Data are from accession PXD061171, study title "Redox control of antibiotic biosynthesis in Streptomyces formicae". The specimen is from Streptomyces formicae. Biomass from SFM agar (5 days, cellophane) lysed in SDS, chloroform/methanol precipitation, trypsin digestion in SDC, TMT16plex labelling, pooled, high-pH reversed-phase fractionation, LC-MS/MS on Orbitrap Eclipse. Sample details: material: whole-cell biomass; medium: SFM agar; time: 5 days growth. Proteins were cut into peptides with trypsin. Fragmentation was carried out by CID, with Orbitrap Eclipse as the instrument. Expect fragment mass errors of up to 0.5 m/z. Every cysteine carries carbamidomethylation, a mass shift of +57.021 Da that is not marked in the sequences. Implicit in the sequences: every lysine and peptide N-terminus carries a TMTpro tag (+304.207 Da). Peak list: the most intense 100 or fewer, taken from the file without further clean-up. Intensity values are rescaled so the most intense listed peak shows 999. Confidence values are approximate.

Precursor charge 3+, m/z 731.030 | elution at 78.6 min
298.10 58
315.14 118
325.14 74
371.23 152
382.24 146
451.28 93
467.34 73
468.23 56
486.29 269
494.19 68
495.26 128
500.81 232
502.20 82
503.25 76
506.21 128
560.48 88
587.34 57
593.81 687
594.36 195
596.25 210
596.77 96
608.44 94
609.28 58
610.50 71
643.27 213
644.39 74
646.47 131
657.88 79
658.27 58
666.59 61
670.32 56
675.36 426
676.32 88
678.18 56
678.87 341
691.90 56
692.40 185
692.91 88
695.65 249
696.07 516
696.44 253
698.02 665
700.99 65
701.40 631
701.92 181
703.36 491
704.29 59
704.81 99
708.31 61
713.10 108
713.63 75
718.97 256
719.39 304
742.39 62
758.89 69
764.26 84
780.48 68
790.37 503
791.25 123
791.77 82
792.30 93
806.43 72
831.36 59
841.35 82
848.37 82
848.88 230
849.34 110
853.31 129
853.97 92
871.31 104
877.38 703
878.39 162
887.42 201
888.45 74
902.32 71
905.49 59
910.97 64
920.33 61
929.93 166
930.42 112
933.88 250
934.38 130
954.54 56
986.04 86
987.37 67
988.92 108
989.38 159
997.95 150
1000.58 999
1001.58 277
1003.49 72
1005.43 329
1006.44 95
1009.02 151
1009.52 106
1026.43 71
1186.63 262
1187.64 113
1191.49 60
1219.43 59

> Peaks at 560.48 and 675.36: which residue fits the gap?
gap=114.88; residue=aspartate (D); residue mass=115.03

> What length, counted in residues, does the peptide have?
The peptide is 17 residues long.

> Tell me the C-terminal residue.
Arginine, written R.

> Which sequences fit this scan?
AALDPDLWQSSGCDPVR (confidence 0.99)

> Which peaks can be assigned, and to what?
371.23 is y3+, 486.29 is y4+, 703.36 is y6+, 790.37 is y7+, 877.38 is y8+, 1005.43 is y9+, 1191.49 is y10+, 596.25 is y10++, 758.89 is y13++, 560.48 is b3+, 675.36 is b4+, 887.42 is b6+, 1000.58 is b7+, 1186.63 is b8+, 593.81 is b8++, 657.88 is b9++, 701.40 is b10++, 853.31 is b13++, 910.97 is b14++, 1009.02 is b16++, 692.40 is b10-H2O++, 676.32 is b4+ M+1, 704.29 is y6+ M+1, 791.25 is y7+ M+1, 878.39 is y8+ M+1, 888.45 is b6+ M+1, 1001.58 is b7+ M+1, 1006.44 is y9+ M+1, 1187.64 is b8+ M+1

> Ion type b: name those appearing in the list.
b3, b4, b6, b7, b8, b9, b10, b13, b14 and b16.